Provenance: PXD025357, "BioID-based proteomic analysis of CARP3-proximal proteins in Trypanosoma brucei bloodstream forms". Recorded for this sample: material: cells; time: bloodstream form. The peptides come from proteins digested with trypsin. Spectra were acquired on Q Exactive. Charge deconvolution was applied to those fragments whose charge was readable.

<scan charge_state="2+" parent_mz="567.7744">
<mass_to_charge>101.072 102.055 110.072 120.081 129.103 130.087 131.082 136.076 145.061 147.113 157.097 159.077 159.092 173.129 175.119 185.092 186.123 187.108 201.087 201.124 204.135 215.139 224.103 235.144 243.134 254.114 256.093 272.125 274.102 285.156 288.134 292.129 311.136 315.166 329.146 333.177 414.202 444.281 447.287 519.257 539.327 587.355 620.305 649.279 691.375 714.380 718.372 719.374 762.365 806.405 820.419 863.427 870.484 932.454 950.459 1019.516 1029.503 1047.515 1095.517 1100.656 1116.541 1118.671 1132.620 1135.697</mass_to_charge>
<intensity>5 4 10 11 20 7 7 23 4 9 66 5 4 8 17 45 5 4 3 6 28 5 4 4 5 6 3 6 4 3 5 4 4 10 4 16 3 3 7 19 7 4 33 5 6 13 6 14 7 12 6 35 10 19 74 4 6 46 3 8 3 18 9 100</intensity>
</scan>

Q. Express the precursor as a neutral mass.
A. 1133.534 Da, which is the difference m/z − 1.00728 multiplied by 2.

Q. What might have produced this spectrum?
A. SPSGSVTWEGK (99%)

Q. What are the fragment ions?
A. y(1) = 147.113, y(2) = 204.135, y(3) = 333.177, y(4) = 519.257, y(5) = 620.305, y(6) = 719.374, y(7) = 806.405, y(8) = 863.427, y(9) = 950.459, y(10) = 1047.515, b(2) = 185.092, b(3) = 272.125, b(4) = 329.146, y(1)-18 = 129.103, y(1)-17 = 130.087, y(2)-18 = 186.123, y(2)-17 = 187.108, y(3)-18 = 315.166, y(9)-18 = 932.454, y(10)-18 = 1029.503, b(3)-18 = 254.114, b(4)-18 = 311.136, a(2) = 157.097, internal-SG = 145.061, internal-VT-28 = 173.129, internal-VT = 201.124, internal-TW = 288.134, immonium E = 102.055, immonium W = 159.092

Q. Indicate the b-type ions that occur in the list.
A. b2, b3 and b4.

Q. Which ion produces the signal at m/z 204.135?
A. m/z 204.135 is y(2): the last 2 residues (GK), charge 1+.

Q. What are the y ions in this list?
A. y1, y2, y3, y4, y5, y6, y7, y8, y9 and y10.

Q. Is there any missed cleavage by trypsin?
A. The peptide contains none.